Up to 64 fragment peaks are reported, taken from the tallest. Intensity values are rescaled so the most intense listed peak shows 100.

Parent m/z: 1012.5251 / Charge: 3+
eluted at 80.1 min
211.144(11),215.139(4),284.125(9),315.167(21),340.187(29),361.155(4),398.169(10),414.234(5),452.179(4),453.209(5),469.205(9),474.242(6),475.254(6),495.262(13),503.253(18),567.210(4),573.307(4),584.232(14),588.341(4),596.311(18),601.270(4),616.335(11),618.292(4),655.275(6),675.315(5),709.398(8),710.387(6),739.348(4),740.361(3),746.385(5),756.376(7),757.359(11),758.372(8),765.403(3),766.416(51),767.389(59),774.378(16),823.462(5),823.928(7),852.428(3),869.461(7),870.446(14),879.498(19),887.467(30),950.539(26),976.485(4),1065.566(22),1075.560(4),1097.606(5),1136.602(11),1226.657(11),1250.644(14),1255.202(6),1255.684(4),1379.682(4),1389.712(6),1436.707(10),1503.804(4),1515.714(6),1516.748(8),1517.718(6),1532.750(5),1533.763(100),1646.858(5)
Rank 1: SNLVGM[Oxidation]GVIPLEYLPGENADALGLTGQER[Label:13C(6)] (0.99)
Chemical formula: C125[13C]6H213N35O45S
Calculated mass: 3034.5377 Da
Mass error: +5.2 ppm
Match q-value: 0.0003
Taxon: Homo sapiens
Measured neutral mass: 3034.553 Da
Residues the ladder does not order: S1-L3, G5-M6, P10-L11, G26-R29
Fragment annotation:
- 211.144: internal-IP
- 215.139: internal-LT
- 284.125: internal-PGE
- 315.167: b3
- 340.187: internal-PLE
- 361.155: internal-VGM[Oxidation]G
- 398.169: internal-PGEN
- 414.234: b4
- 469.205: internal-PGENA
- 495.262: y4
- 503.253: internal-PLEY
- 584.232: internal-PGENAD
- 596.311: y5
- 601.270: b6-NH3
- 616.335: internal-PLEYL
- 618.292: b6
- 675.315: b7
- 709.398: y6
- 710.387: b8-CH4SO
- 746.385: a8
- 756.376: b8-H2O
- 757.359: b8-NH3
- 758.372: y15-H2O 2+
- 766.416: y7
- 767.389: y15 2+
- 774.378: b8
- 823.928: y16 2+
- 869.461: b9-H2O
- 870.446: b9-NH3
- 879.498: y8
- 887.467: b9
- 950.539: y9
- 1065.566: y10
- 1097.606: b11
- 1136.602: y11
- 1226.657: b12
- 1250.644: y12
- 1379.682: y13
- 1389.712: b13
- 1436.707: y14
- 1516.748: y15-NH3
- 1533.763: y15
- 1646.858: y16

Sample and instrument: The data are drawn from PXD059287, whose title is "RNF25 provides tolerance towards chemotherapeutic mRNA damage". Source species: Homo sapiens. Protein digestion was performed with trypsin. For these measurements the instrument was Q Exactive Plus and fragmentation was done by HCD.